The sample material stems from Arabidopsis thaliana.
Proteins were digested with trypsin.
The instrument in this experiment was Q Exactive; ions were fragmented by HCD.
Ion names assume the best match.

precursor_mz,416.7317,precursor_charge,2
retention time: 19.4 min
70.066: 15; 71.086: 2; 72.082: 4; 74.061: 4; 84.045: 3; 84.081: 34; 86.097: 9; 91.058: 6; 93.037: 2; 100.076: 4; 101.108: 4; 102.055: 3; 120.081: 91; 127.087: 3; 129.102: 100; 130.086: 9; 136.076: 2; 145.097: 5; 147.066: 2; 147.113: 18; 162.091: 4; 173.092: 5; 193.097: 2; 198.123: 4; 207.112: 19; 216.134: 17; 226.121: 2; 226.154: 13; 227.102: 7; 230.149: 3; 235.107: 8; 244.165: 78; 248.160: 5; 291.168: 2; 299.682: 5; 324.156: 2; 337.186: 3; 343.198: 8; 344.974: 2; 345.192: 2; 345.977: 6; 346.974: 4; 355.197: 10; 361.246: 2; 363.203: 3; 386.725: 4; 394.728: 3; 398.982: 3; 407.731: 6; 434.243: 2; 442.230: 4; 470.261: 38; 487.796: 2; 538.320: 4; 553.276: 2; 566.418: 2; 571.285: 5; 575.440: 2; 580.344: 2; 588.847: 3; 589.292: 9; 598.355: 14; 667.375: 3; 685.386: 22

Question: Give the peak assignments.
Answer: 147.11 (y1 +K), 244.17 (y2 +P), 470.26 (y4 +PE), 598.36 (y5 +K), 299.68 (y5++), 685.39 (y6 +S), 343.20 (y6++), 235.11 (b2 +FS), 363.20 (b3 +K), 589.29 (b5 +PE), 129.10 (y1-H2O), 130.09 (y1-NH3), 226.15 (y2-H2O), 355.20 (y3-H2O), 580.34 (y5-H2O), 291.17 (y5-NH3++), 667.38 (y6-H2O), 345.19 (b3-H2O), 571.29 (b5-H2O), 207.11 (a2), 198.12 (internal SK-H2O), 216.13 (internal SK), 227.10 (internal PE), 324.16 (internal PEP), 442.23 (internal SKPE), 70.07 (imm(P)), 84.05 (imm(E-H2O)), 84.08 (imm(K-NH3)), 101.11 (imm(K)), 102.06 (imm(E)), 120.08 (imm(F))

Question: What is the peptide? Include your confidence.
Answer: FSKPEPK
Estimated probability: 0.95

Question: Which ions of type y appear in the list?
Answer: y1, y2, y4, y5 and y6.